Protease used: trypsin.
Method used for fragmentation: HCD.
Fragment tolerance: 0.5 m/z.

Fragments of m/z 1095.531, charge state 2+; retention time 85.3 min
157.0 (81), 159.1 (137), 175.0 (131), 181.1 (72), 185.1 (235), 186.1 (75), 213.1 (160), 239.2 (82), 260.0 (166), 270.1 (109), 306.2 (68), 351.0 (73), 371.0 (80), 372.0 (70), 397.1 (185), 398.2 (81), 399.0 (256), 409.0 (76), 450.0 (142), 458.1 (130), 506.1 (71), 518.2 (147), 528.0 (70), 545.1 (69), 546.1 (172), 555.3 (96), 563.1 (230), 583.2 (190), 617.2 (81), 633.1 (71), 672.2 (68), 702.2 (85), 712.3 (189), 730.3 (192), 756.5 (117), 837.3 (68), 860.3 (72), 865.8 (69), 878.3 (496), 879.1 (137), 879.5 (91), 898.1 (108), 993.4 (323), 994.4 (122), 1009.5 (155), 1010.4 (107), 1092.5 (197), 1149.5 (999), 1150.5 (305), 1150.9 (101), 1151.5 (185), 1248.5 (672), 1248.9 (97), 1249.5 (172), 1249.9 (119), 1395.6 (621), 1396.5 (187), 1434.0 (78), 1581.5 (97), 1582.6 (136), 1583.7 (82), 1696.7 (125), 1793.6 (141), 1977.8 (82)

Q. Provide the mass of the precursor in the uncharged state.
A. Neutral mass = 2 × (m/z − 1.00728) = 2189.047 Da.

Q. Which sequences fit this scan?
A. {"IVPSPDWFVGVDSLDLC[+57.0215]DR": "firm, 99%"}

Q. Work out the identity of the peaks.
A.
y1-H2O: 157.0
Imm-W: 159.1
y1: 175.0
a2: 185.1
b2: 213.1
b4: 397.1
y3: 450.0
y4-H2O: 545.1
y4-NH3: 546.1
y4: 563.1
y7-H2O: 860.3
y7: 878.3
y8: 993.4
y8 isotope: 994.4
y9: 1092.5
y10: 1149.5
y10 isotope: 1150.5
y11: 1248.5
y12: 1395.6
y12 isotope: 1396.5
y13: 1581.5
y14: 1696.7
y15: 1793.6
y17: 1977.8